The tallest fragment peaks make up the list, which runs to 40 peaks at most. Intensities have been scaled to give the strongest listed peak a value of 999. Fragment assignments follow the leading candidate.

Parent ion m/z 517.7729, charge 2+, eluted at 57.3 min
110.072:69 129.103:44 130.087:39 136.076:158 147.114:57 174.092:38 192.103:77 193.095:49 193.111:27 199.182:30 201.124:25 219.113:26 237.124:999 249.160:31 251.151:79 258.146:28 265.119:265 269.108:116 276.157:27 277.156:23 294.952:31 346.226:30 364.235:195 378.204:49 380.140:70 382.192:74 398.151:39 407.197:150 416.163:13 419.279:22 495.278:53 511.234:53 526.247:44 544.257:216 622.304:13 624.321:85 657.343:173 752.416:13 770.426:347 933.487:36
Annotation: 147.114 = y(1), 276.157 = y(2), 407.197 = y(3), 544.257 = y(4), 657.343 = y(5), 770.426 = y(6), 933.487 = y(7), 265.119 = b(2), 378.204 = b(3), 129.103 = y(1)-H2O, 130.087 = y(1)-NH3, 258.146 = y(2)-H2O, 526.247 = y(4)-H2O, 752.416 = y(6)-H2O, 237.124 = a(2), 249.160 = internal YL-CO, 251.151 = internal LH, 269.108 = internal HM, 277.156 = internal YL, 364.235 = internal LLH, 380.140 = internal HME-H2O, 382.192 = internal LHM, 398.151 = internal HME, 495.278 = internal LLHM, 511.234 = internal LHME, 110.072 = imm. H, 136.076 = imm. Y
Possible identities: {"TYLLHMEK": "confident, 99%"}
Precursor mass error: +4.4 ppm
Protein: Cytochrome P450 2B6 (CYP2B6, P20813)
Protein positions: 267-274
Protein's organism: Homo sapiens
Precursor neutral mass: 1033.531 Da
Residues whose order the peaks leave open: none

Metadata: The sample analysed here came from Homo sapiens. The method of fragmentation was HCD.